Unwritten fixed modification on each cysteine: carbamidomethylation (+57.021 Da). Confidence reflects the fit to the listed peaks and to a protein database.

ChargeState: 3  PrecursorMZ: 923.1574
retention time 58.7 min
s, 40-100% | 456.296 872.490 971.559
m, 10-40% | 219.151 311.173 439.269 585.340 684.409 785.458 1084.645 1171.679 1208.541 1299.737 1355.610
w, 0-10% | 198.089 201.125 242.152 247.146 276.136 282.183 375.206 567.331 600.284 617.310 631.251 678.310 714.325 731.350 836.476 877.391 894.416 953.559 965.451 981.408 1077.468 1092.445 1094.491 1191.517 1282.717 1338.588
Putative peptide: VFQGNANYAENFIQSIVSTVEPALR
Posterior probability: 0.99
Modified residues: none
Monoisotopic mass: 2766.3977 Da
Mass error: +19.0 ppm
Share of listed intensity explained: 90%
Cleavages seen: 18 of 24
Source protein: Phosphoglucomutase-1 (Pgm1, P38652)
Residues: 28-52
Neutral mass: 2766.450 Da
Residues the ladder does not order: V1-F2, G4-A6, P22-R25
Fragment ions: 201.125 int(SI) | 219.151 a2+ | 242.152 int(IQ) | 247.146 b2+ | 276.136 int(FQ) | 282.183 int(PAL) | 375.206 b3+ | 439.269 y4-NH3+ | 456.296 y4+ | 567.331 y5-H2O+ | 585.340 y5+ | 600.284 b6-NH3+ | 617.310 b6+ | 684.409 y6+ | 714.325 b7-NH3+ | 731.350 b7+ | 785.458 y7+ | 872.490 y8+ | 877.391 b8-NH3+ | 894.416 b8+ | 965.451 b9+ | 971.559 y9+ | 1077.468 b10-NH3+ | 1084.645 y10+ | 1094.491 b10+ | 1171.679 y11+ | 1191.517 b11-NH3+ | 1208.541 b11+ | 1282.717 y12-NH3+ | 1299.737 y12+ | 1338.588 b12-NH3+ | 1355.610 b12+

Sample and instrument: Species in the dataset: Rattus norvegicus and Cavia porcellus. Whole cochlear tissue from healthy guinea pigs and rats was profiled by label-free proteomics to build a cochlear proteome for each species and to compare protein expression between left and right ears. Proteins were separated by SDS-PAGE and gel slices analysed separately; only a subset of gel-slice runs from one animal per species is present here. Conditions of this sample: run type: fraction series; material: cochlea (whole tissue); health: healthy; extract: SDS-PAGE in-gel trypsin digest; fraction: gel slice 4. The proteins underwent trypsin digestion. Instrument: Q Exactive; fragmentation: HCD.